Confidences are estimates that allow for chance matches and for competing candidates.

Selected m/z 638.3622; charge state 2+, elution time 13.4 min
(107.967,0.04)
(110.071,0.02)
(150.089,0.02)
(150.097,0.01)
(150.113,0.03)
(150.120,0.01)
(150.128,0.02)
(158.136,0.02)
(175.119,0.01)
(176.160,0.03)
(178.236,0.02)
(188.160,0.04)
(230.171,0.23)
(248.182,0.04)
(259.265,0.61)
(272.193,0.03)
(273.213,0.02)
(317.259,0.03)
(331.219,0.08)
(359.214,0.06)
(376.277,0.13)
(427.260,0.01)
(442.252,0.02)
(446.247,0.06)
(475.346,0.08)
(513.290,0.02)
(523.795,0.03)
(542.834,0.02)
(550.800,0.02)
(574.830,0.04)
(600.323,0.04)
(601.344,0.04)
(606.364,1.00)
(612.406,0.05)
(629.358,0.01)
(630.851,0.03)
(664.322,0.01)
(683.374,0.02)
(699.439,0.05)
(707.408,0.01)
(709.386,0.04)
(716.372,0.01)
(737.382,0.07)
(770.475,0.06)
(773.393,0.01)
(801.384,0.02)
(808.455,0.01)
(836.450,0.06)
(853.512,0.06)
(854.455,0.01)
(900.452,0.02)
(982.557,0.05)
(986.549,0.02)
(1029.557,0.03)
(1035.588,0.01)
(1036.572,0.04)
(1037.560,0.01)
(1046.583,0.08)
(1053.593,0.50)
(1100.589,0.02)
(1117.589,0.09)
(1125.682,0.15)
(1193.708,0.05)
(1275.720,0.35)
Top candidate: (tmt)-EM(ox)ASHVK(tmt) 90%
Molecular formula: C49[13C]8H96N12[15N]2O16S
Theoretical neutral mass: 1274.7059 Da
Bonds covered: 6 of 6
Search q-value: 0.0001
Protein: NAD-dependent malic enzyme 3 (malS, O34389)
Location: 408-414
Taxon: Bacillus subtilis
Explained peaks: 606.364 = prec-CH4SO++ | 1275.720 = prec | 230.171 = intact tag | 376.277 = y1 | 475.346 = y2 | 331.219 = a1 | 737.382 = b5-CH4SO | 836.450 = b6-CH4SO | 853.512 = y6-CH4SO | 359.214 = b1 | 770.475 = y5 | 612.406 = y3 | 699.439 = y4 | 600.323 = b4-CH4SO | 110.071 = imm H | 801.384 = b5 | 900.452 = b6 | 513.290 = b3-CH4SO | 442.252 = b2-CH4SO | 664.322 = b4 | 629.358 = prec-H2O++

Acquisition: The sample derives from Bacillus subtilis PY79. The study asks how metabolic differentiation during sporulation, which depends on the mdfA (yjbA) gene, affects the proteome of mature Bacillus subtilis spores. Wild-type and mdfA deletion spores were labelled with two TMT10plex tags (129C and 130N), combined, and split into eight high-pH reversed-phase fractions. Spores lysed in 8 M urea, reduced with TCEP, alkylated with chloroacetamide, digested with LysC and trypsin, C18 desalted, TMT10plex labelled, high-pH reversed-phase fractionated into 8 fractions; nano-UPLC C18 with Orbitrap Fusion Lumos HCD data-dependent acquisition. Experimental condition: strain: PY79; material: mature spores; extract: high pH reversed-phase peptide fraction; fraction: 3. The enzyme used for digestion was trypsin.